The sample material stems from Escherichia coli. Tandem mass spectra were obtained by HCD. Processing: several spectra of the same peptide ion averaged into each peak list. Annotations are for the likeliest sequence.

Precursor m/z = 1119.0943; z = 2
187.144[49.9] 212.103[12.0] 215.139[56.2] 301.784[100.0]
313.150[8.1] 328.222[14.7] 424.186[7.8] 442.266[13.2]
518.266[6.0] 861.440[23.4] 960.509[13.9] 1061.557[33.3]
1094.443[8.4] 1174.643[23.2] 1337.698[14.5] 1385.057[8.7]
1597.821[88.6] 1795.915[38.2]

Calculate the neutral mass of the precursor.
M = (m/z − 1.00728) × 2 = 2236.174 Da.

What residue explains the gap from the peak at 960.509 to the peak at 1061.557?
The step is 101.048; threonine (T) has residue mass 101.048 and matches it.

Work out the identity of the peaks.
a2 187.144, internal-NP 212.103, b2 215.139, internal-NPT 313.150, b3 328.222, internal-PYY 424.186, b4 442.266, y5 518.266, y8 861.440, y9 960.509, y10 1061.557, y11 1174.643, y12 1337.698, y14 1597.821, y16 1795.915

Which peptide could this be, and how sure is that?
TLINPTPYYLTVTELNAGTR (99%)

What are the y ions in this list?
y5, y8, y9, y10, y11, y12, y14 and y16.